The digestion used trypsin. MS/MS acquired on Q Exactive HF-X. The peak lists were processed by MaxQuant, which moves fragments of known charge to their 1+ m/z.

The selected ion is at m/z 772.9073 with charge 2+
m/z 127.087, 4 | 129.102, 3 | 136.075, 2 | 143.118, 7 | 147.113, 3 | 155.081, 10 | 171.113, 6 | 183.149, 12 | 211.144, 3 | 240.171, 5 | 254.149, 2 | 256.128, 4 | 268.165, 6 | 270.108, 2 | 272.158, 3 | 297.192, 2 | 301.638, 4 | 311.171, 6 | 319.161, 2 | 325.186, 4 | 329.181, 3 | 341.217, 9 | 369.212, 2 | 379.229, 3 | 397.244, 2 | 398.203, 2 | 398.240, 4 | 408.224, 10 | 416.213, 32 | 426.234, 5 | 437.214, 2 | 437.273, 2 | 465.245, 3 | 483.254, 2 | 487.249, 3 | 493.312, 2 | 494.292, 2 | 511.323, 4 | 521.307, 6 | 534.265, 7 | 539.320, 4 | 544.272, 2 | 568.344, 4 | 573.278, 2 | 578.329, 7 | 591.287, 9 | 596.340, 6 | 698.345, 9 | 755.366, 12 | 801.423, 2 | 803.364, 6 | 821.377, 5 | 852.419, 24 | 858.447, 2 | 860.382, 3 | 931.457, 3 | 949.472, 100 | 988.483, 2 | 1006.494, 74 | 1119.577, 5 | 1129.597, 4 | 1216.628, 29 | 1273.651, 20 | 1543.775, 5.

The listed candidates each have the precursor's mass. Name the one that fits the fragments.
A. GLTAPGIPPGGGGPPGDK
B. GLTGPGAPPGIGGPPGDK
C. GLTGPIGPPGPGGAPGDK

The answer is C.

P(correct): 0.99
Interpreted peaks: 127.087 [internal GP-CO] | 129.102 [y1-H2O] | 143.118 [a2] | 147.113 [y1] | 155.081 [internal GP] | 171.113 [b2] | 183.149 [internal PI-CO] | 211.144 [internal PI] | 254.149 [b3-H2O] | 256.128 [internal TGP] | 268.165 [internal GPI] | 270.108 [internal PGD] | 272.158 [b3] | 311.171 [b4-H2O] | 319.161 [y3] | 325.186 [internal GPIG] | 329.181 [b4] | 369.212 [internal LTGP] | 398.203 [y4-H2O] | 398.240 [a5] | 408.224 [b5-H2O] | 416.213 [y4] | 426.234 [b5] | 437.214 [internal PGPGGA] | 487.249 [y5] | 511.323 [a6] | 521.307 [b6-H2O] | 539.320 [b6] | 544.272 [y6] | 568.344 [a7] | 578.329 [b7-H2O] | 596.340 [b7] | 698.345 [y8] | 755.366 [y9] | 852.419 [y10] | 931.457 [y11-H2O] | 949.472 [y11] | 988.483 [y12-H2O] | 1006.494 [y12] | 1119.577 [y13] | 1129.597 [b14] | 1216.628 [y14] | 1273.651 [y15]